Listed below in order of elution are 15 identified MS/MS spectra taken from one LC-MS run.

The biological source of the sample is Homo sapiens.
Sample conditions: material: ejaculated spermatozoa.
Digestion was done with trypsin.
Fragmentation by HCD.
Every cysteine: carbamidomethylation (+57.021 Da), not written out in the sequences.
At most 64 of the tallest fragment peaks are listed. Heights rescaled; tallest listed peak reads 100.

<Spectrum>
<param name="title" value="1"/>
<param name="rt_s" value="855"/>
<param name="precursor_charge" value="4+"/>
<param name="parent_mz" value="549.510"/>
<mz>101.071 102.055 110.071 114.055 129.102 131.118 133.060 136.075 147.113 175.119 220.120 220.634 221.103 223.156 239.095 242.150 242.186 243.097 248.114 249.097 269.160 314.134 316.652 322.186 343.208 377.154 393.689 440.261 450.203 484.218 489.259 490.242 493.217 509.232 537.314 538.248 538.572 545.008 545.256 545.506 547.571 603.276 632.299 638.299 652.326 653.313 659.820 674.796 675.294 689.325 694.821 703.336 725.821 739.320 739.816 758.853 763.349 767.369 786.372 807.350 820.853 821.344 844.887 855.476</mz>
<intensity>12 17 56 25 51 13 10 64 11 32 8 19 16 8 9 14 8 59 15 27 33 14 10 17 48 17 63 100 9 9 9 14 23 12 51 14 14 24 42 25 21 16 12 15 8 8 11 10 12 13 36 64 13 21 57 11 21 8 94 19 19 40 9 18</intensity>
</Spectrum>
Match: QHQLYHCQRDEYPPPAR [99%]
Ion assignments: 101.071 [a1], 102.055 [E immonium], 110.071 [H immonium], 136.075 [Y immonium], 175.119 [y1], 220.634 [y4 2+], 242.150 [internal QL], 248.114 [b2-H2O], 249.097 [b2-NH3], 269.160 [y5 2+], 343.208 [y3], 377.154 [b3-NH3], 440.261 [y4], 484.218 [b7 2+], 489.259 [b4-H2O], 490.242 [b4-NH3], 509.232 [y12 3+], 537.314 [y5], 545.008 [parent-H2O 4+], 545.256 [parent-NH3 4+], 545.506 [parent-NH3 4+ isotope], 674.796 [b10-H2O 2+], 675.294 [b10-NH3 2+], 694.821 [y11 2+], 739.320 [b11-H2O 2+], 739.816 [b11-NH3 2+], 763.349 [y12 2+], 820.853 [b12-H2O 2+], 821.344 [b12-NH3 2+], 844.887 [y13 2+]

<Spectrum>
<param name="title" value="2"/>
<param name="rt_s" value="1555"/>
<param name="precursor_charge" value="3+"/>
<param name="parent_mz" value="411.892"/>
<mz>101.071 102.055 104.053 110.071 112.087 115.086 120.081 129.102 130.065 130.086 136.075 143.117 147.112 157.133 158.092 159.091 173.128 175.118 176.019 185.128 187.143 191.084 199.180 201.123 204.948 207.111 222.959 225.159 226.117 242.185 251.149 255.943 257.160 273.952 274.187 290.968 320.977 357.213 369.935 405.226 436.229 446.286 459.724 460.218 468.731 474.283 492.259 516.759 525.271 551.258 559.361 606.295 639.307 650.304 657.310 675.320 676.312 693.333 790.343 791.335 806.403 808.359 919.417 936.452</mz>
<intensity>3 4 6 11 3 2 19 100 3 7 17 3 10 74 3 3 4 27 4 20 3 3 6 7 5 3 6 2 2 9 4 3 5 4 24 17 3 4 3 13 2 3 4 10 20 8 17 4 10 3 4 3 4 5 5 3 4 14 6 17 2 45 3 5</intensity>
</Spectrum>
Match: ALLKDSNSMVR [99%]
Ion assignments: 104.053 [M immonium], 112.087 [R-NH3 immonium], 157.133 [a2], 158.092 [y1-NH3], 175.118 [y1], 185.128 [b2], 242.185 [internal LK], 257.160 [y2-NH3], 274.187 [y2], 357.213 [internal LKD], 405.226 [y3], 459.724 [y8-H2O 2+], 460.218 [y8-NH3 2+], 468.731 [y8 2+], 492.259 [y4], 516.759 [y9-NH3 2+], 525.271 [y9 2+], 606.295 [y5], 675.320 [y6-H2O], 676.312 [y6-NH3], 693.333 [y6], 790.343 [y7-H2O], 791.335 [y7-NH3], 808.359 [y7], 936.452 [y8]

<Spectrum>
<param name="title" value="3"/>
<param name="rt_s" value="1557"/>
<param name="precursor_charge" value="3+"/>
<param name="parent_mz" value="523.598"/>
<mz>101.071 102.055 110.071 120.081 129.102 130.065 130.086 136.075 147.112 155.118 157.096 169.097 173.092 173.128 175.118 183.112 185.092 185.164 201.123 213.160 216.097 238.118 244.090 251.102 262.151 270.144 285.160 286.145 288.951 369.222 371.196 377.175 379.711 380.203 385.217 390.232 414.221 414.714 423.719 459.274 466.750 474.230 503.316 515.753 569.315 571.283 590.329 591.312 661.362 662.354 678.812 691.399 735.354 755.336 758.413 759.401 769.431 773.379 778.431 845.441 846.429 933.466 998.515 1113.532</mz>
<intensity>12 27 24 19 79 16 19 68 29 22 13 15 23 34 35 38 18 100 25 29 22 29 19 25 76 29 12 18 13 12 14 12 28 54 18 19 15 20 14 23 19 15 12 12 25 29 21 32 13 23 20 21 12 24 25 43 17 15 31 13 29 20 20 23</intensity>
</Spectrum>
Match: VLNEDGYSSTIKDK [99%]
Ion assignments: 102.055 [E immonium], 129.102 [y1-H2O], 130.086 [y1-NH3], 136.075 [Y immonium], 147.112 [y1], 185.164 [a2], 213.160 [b2], 390.232 [y3], 503.316 [y4], 571.283 [b5], 678.812 [y12 2+], 691.399 [y6], 735.354 [y13 2+], 778.431 [y7], 998.515 [y9], 1113.532 [y10]

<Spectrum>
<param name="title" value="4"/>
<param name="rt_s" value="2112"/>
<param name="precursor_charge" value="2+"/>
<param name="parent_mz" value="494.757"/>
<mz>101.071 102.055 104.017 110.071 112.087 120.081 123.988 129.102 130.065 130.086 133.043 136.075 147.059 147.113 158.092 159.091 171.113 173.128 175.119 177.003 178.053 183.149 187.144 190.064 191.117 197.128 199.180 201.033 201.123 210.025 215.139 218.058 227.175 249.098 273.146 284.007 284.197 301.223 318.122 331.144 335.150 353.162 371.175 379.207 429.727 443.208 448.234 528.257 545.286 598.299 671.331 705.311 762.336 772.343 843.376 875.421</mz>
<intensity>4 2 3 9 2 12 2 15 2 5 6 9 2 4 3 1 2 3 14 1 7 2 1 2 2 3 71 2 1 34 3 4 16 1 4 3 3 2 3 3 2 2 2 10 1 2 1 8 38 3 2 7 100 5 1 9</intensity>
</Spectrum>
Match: LIGCPLCR [99%]
Ion assignments: 112.087 [R-NH3 immonium], 133.043 [C(cam) immonium], 158.092 [y1-NH3], 171.113 [internal IG], 175.119 [y1], 190.064 [internal GC-CO], 199.180 [a2], 218.058 [internal GC], 227.175 [b2], 273.146 [y4 2+], 284.197 [b3], 318.122 [y2-NH3], 331.144 [internal IGC], 335.150 [y2], 353.162 [y5 2+], 371.175 [internal CPL], 448.234 [y3], 528.257 [y4-NH3], 545.286 [y4], 705.311 [y5], 762.336 [y6], 875.421 [y7]

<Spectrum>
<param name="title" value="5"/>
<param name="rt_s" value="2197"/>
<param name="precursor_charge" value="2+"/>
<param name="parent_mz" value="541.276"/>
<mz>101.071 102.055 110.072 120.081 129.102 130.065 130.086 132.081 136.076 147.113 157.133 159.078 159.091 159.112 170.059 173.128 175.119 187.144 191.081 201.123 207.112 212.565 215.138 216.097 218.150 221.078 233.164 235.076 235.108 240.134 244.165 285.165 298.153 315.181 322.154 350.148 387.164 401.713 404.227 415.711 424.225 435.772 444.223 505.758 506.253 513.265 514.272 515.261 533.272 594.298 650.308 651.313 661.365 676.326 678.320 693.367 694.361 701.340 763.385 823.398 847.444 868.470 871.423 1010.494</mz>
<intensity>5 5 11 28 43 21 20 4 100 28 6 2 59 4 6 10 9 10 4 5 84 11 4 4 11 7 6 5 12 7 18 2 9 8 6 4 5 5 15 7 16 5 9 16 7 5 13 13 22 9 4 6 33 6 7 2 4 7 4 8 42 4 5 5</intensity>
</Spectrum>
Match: AYWKEWAK [99%]
Ion assignments: 102.055 [E immonium], 129.102 [y1-H2O], 130.086 [y1-NH3], 136.076 [Y immonium], 147.113 [y1], 159.091 [W immonium], 201.123 [y2-NH3], 207.112 [a2], 218.150 [y2], 235.108 [b2], 315.181 [internal WK], 322.154 [internal YW-CO], 350.148 [internal YW], 387.164 [internal EWA], 404.227 [y3], 415.711 [y6-NH3 2+], 424.225 [y6 2+], 444.223 [internal WKE], 505.758 [y7 2+], 515.261 [y4-H2O], 533.272 [y4], 661.365 [y5], 678.320 [b5], 847.444 [y6]

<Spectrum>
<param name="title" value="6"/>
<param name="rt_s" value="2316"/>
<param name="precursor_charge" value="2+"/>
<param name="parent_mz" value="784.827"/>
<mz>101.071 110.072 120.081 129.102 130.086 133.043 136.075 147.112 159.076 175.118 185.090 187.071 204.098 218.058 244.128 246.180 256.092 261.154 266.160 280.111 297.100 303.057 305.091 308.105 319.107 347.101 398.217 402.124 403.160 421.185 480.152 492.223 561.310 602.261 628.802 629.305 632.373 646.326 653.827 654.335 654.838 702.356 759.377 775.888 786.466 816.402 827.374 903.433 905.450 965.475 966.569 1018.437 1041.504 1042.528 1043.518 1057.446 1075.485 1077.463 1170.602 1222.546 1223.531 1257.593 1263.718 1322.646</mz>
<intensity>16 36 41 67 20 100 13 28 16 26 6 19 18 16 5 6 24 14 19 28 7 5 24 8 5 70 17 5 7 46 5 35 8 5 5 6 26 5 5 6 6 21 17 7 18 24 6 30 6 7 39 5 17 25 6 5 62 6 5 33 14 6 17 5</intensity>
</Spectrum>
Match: DACFGDSGGPLACNK [99%]
Ion assignments: 120.081 [F immonium], 129.102 [y1-H2O], 130.086 [y1-NH3], 133.043 [C(cam) immonium], 147.112 [y1], 159.076 [a2], 187.071 [b2], 244.128 [y2-NH3], 261.154 [y2], 280.111 [internal CF-CO], 308.105 [internal CF], 319.107 [a3], 347.101 [b3], 421.185 [y3], 480.152 [internal CFGD], 492.223 [y4], 702.356 [y6], 759.377 [y7], 816.402 [y8], 903.433 [y9], 1075.485 [y11], 1222.546 [y12]

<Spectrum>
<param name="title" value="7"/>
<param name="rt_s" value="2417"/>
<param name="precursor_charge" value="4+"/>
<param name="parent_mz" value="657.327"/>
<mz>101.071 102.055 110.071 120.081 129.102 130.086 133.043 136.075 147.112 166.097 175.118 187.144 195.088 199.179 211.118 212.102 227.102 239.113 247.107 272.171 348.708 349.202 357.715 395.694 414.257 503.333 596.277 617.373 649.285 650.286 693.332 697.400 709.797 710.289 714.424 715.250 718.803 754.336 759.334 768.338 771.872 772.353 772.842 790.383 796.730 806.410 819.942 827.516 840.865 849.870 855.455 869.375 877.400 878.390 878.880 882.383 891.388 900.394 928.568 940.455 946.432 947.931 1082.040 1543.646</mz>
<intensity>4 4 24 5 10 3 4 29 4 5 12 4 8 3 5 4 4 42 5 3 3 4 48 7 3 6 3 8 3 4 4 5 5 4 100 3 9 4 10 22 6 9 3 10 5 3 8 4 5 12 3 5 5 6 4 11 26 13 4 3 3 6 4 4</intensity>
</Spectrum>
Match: HTPEGQEAADRDEVYTIPNSLKR [90%]
Ion assignments: 101.071 [Q immonium], 102.055 [E immonium], 110.071 [H immonium], 136.075 [Y immonium], 175.118 [y1], 211.118 [a2], 212.102 [internal PN], 227.102 [internal PE], 239.113 [b2], 348.708 [y6-H2O 2+], 349.202 [y6-NH3 2+], 357.715 [y6 2+], 414.257 [y7 2+], 503.333 [y4], 617.373 [y5], 650.286 [b6], 697.400 [y6-NH3], 709.797 [b13-H2O 2+], 710.289 [b13-NH3 2+], 714.424 [y6], 718.803 [b13 2+], 759.334 [b14-H2O 2+], 768.338 [b14 2+], 796.730 [y21 3+], 840.865 [b15-H2O 2+], 849.870 [b15 2+], 891.388 [b16-H2O 2+], 900.394 [b16 2+], 947.931 [b17-H2O 2+]

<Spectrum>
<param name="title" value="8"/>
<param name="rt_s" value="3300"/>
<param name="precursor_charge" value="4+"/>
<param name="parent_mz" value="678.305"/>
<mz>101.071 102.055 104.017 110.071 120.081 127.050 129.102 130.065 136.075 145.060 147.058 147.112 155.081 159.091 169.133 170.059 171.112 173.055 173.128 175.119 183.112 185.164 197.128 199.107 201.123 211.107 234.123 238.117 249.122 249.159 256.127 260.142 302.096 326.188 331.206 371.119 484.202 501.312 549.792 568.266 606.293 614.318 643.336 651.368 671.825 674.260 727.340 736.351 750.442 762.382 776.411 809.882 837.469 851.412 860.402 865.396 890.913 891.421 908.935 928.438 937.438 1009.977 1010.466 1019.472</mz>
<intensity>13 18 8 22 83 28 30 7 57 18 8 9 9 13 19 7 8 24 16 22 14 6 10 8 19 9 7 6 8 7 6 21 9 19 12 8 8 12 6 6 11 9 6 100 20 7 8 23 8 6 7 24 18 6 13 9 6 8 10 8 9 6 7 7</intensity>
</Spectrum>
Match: GDN(+0.98)GESIYGPTFEDENFSVPHNKR [99%]
Ion assignments: 102.055 [E immonium], 110.071 [H immonium], 120.081 [F immonium], 136.075 [Y immonium], 145.060 [a2], 155.081 [internal GP], 169.133 [internal VP-CO], 171.112 [internal PT-CO], 173.055 [b2], 173.128 [internal SI-CO], 175.119 [y1], 183.112 [internal SI-H2O], 197.128 [internal VP], 199.107 [internal PT], 201.123 [internal SI], 238.117 [internal GPT-H2O], 249.122 [internal TF], 256.127 [internal GPT], 302.096 [internal N(+0.98)GE], 326.188 [y5 2+], 549.792 [y9 2+], 606.293 [y15 3+], 614.318 [y10 2+], 651.368 [y5], 671.825 [y11 2+], 674.260 [b7], 727.340 [y12-H2O 2+], 736.351 [y12 2+], 750.442 [y6], 809.882 [y13 2+], 837.469 [y7], 851.412 [y14-H2O 2+], 860.402 [y14 2+], 908.935 [y15 2+], 928.438 [y16-H2O 2+], 937.438 [y16 2+], 1009.977 [y17-H2O 2+], 1010.466 [y17-NH3 2+]

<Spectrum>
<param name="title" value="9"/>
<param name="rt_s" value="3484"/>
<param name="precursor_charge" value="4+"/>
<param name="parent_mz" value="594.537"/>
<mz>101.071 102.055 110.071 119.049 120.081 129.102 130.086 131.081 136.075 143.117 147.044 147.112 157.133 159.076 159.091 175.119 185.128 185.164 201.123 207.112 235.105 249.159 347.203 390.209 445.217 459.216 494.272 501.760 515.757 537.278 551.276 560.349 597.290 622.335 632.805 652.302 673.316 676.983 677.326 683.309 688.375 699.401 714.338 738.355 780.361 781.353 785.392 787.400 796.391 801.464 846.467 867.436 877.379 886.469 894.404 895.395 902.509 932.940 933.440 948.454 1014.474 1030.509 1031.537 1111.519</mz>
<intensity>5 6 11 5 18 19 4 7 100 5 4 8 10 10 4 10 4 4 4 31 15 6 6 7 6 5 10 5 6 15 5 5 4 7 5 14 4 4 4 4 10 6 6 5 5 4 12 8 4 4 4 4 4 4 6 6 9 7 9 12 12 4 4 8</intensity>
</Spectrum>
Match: YAIYAYREPHYYYQFTAR [99%]
Ion assignments: 101.071 [Q immonium], 102.055 [E immonium], 110.071 [H immonium], 120.081 [F immonium], 136.075 [Y immonium], 157.133 [internal AI-CO], 175.119 [y1], 185.128 [internal AI], 207.112 [a2], 235.105 [b2], 347.203 [y3], 494.272 [y4], 515.757 [b8 2+], 622.335 [y5], 632.805 [b10 2+], 673.316 [y10 2+], 676.983 [b15 3+], 714.338 [b11 2+], 785.392 [y6], 932.940 [y14 2+], 933.440 [y14 2+ isotope], 948.454 [y7], 1014.474 [y15 2+], 1030.509 [b8], 1111.519 [y8]

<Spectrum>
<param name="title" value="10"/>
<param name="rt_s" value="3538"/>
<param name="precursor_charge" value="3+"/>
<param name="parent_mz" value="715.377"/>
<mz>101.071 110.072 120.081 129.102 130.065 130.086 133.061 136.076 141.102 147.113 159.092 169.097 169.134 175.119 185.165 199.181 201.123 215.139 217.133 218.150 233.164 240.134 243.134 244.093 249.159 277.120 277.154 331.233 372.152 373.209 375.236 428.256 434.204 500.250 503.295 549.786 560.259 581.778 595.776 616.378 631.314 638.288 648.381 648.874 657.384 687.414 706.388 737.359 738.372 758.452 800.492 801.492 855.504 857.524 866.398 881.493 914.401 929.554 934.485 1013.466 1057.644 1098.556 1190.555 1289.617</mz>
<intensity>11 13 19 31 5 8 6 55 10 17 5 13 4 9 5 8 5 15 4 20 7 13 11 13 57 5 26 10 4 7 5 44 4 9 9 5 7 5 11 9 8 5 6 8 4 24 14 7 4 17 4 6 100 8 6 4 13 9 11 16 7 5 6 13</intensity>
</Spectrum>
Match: YLFEGKHEDAVPAALQSLR [99%]
Ion assignments: 101.071 [Q immonium], 110.072 [H immonium], 120.081 [F immonium], 136.076 [Y immonium], 141.102 [internal PA-CO], 169.097 [internal PA], 175.119 [y1], 201.123 [internal SL], 240.134 [internal PAA], 249.159 [a2], 277.120 [internal FE], 277.154 [b2], 375.236 [y3], 428.256 [y8 2+], 503.295 [y4], 560.259 [b9 2+], 595.776 [b10 2+], 616.378 [y5], 687.414 [y6], 758.452 [y7], 855.504 [y8], 934.485 [y17 2+], 1190.555 [b10], 1289.617 [b11]

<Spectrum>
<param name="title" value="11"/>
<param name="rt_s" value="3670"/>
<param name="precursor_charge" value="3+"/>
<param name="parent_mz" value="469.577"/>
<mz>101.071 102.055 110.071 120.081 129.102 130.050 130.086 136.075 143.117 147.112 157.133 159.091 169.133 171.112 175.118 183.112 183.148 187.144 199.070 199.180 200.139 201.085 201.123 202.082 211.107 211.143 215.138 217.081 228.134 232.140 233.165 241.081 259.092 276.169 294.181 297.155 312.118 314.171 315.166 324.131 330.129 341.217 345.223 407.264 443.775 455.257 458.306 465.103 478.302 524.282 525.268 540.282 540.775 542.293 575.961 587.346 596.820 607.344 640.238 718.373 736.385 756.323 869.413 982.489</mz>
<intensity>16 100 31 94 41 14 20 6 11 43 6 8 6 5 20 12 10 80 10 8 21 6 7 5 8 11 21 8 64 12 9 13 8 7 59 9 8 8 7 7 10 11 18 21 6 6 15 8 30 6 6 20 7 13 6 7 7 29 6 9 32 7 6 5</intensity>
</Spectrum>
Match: INLNSEEEALFK [99%]
Ion assignments: 102.055 [E immonium], 120.081 [F immonium], 129.102 [y1-H2O], 130.086 [y1-NH3], 147.112 [y1], 199.070 [internal SE-H2O], 200.139 [a2], 201.085 [internal EA], 202.082 [internal NS], 211.107 [b2-NH3], 217.081 [internal SE], 228.134 [b2], 241.081 [internal EE-H2O], 259.092 [internal EE], 276.169 [y2-H2O], 294.181 [y2], 297.155 [internal LNS-H2O], 312.118 [internal EEA-H2O], 314.171 [internal EAL], 315.166 [internal LNS], 330.129 [internal EEA], 341.217 [b3], 407.264 [y3], 455.257 [b4], 478.302 [y4], 524.282 [b5-H2O], 525.268 [b5-NH3], 542.293 [b5], 607.344 [y5], 718.373 [y6-H2O], 736.385 [y6]

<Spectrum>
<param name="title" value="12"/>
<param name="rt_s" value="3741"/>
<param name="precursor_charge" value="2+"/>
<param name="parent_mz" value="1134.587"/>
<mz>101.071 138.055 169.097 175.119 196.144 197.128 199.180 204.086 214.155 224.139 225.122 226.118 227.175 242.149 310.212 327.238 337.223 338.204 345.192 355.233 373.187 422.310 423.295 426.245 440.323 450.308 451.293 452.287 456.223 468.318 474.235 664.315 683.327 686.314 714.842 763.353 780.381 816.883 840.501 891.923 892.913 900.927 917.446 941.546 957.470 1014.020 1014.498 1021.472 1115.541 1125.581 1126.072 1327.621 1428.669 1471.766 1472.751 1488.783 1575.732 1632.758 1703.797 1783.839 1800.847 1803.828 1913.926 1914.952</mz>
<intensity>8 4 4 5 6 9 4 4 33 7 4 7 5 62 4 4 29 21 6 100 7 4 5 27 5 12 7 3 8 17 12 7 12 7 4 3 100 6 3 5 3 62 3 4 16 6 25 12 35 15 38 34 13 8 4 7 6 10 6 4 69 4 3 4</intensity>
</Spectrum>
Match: QILLPAGFTPDTPHPPCPPGR [99%]
Ion assignments: 101.071 [a1], 169.097 [internal PA], 175.119 [y1], 199.180 [internal IL-CO], 214.155 [a2], 224.139 [b2-H2O], 225.122 [b2-NH3], 226.118 [internal PAG], 227.175 [internal IL], 242.149 [b2], 327.238 [a3], 337.223 [b3-H2O], 338.204 [b3-NH3], 355.233 [b3], 373.187 [internal PAGF], 426.245 [y4], 440.323 [a4], 450.308 [b4-H2O], 451.293 [b4-NH3], 468.318 [b4], 474.235 [internal PAGFT], 664.315 [y12 2+], 683.327 [y6], 714.842 [y13 2+], 763.353 [y7-NH3], 780.381 [y7], 816.883 [y15 2+], 840.501 [b8], 891.923 [y17-H2O 2+], 900.927 [y17 2+], 917.446 [y8], 941.546 [b9], 957.470 [y18 2+], 1014.020 [y19 2+], 1014.498 [y9], 1115.541 [y10], 1125.581 [parent-H2O 2+], 1126.072 [parent-NH3 2+], 1327.621 [y12], 1428.669 [y13], 1471.766 [b14-NH3], 1488.783 [b14], 1575.732 [y14], 1632.758 [y15], 1703.797 [y16], 1800.847 [y17], 1913.926 [y18]

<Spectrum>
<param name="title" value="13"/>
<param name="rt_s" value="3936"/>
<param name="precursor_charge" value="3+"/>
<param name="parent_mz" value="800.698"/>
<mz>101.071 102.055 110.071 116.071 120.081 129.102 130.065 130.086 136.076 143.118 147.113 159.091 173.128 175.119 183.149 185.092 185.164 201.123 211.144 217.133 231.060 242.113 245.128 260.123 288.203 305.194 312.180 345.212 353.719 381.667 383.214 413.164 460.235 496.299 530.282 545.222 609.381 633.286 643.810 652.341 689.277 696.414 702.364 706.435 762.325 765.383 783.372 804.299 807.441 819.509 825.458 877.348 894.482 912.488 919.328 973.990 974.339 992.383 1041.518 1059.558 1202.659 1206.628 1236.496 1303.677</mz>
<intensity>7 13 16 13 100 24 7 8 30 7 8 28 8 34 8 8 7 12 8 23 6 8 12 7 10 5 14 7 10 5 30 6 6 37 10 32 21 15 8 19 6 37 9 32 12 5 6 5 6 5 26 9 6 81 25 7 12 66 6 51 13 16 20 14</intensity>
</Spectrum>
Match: (+42.01)-M(+15.99)LNSSFEDDPFFSESILAHR [99%]
Ion assignments: 102.055 [E immonium], 110.071 [H immonium], 120.081 [F immonium], 173.128 [internal SI-CO], 175.119 [y1], 201.123 [internal SI], 217.133 [internal PF-CO], 231.060 [internal DD], 245.128 [internal PF], 305.194 [y5 2+], 312.180 [y2], 383.214 [y3], 496.299 [y4], 530.282 [y9 2+], 609.381 [y5], 652.341 [y11 2+], 696.414 [y6], 807.441 [y7-H2O], 825.458 [y7], 894.482 [y8-H2O], 912.488 [y8], 1059.558 [y9], 1206.628 [y10], 1303.677 [y11]

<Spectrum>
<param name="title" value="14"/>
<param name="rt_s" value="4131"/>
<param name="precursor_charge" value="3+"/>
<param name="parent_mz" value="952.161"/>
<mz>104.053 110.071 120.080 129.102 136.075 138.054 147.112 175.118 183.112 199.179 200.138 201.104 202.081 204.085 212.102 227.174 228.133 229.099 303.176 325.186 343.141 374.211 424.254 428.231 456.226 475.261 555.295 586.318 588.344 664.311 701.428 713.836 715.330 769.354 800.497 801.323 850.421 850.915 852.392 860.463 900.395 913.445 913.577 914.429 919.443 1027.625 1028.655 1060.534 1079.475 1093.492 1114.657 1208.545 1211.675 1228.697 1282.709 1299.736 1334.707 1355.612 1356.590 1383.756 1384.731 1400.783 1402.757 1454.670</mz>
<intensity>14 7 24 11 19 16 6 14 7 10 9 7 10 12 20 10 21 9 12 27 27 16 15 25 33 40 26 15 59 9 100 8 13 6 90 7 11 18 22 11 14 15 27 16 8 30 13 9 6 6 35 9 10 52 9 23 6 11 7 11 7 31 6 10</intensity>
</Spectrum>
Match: MPNIVCSKDYFVTANSNLVIITAGAR [99%]
Ion assignments: 104.053 [M immonium], 120.080 [F immonium], 136.075 [Y immonium], 175.118 [y1], 199.179 [internal II-CO], 200.138 [internal NI-CO], 201.104 [a2], 202.081 [internal NS], 212.102 [internal PN], 227.174 [internal II], 228.133 [internal NI], 229.099 [b2], 303.176 [y3], 325.186 [internal PNI], 343.141 [b3], 374.211 [y4], 424.254 [internal PNIV], 428.231 [a4], 456.226 [b4], 475.261 [y5], 555.295 [b5], 588.344 [y6], 701.428 [y7], 715.330 [b6], 769.354 [b13-H2O 2+], 800.497 [y8], 913.577 [y9], 914.429 [b16 2+], 1027.625 [y10], 1114.657 [y11], 1208.545 [b10], 1211.675 [y12-NH3], 1228.697 [y12], 1282.709 [y13-NH3], 1299.736 [y13], 1355.612 [b11], 1383.756 [y14-NH3], 1400.783 [y14], 1454.670 [b12]

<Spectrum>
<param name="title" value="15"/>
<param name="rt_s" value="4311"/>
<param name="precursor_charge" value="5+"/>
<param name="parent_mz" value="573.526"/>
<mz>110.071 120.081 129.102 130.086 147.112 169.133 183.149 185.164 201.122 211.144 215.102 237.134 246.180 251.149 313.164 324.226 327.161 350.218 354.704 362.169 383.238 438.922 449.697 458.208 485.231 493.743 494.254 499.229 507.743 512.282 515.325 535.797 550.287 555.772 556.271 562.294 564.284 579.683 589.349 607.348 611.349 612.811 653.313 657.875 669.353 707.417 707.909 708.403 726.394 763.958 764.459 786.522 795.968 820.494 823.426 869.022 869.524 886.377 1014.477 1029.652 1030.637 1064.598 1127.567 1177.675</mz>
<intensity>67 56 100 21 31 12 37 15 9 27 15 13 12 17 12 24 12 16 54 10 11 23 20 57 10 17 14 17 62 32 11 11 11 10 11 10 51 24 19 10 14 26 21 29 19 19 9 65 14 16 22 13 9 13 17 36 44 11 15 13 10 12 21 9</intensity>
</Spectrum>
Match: KQVCHFDVIPILVHLLKDPVEHVK [99%]
Ion assignments: 110.071 [H immonium], 120.081 [b2-H2O 2+], 129.102 [y1-H2O], 130.086 [y1-NH3], 147.112 [y1], 183.149 [internal IP-CO], 211.144 [internal IP], 215.102 [internal DV], 237.134 [internal VH], 246.180 [y2], 251.149 [internal HL], 324.226 [internal IPI], 327.161 [b5 2+], 350.218 [internal LVH], 354.704 [y6 2+], 362.169 [internal FDV], 383.238 [y3], 438.922 [y11 3+], 449.697 [b7-NH3 2+], 458.208 [b7 2+], 499.229 [b4-NH3], 507.743 [b8 2+], 512.282 [y4], 555.772 [b9-NH3 2+], 556.271 [b9-NH3 2+ isotope], 562.294 [internal PVEHV], 564.284 [b9 2+], 579.683 [y15 3+], 589.349 [y10 2+], 611.349 [y5], 612.811 [b10 2+], 653.313 [b5], 657.875 [y11 2+], 669.353 [b11 2+], 707.417 [y12 2+], 708.403 [y6], 763.958 [y13 2+], 764.459 [y13 2+ isotope], 820.494 [y14 2+], 823.426 [y7], 869.022 [y15 2+], 869.524 [y15 2+ isotope], 1014.477 [b8], 1064.598 [y9], 1127.567 [b9]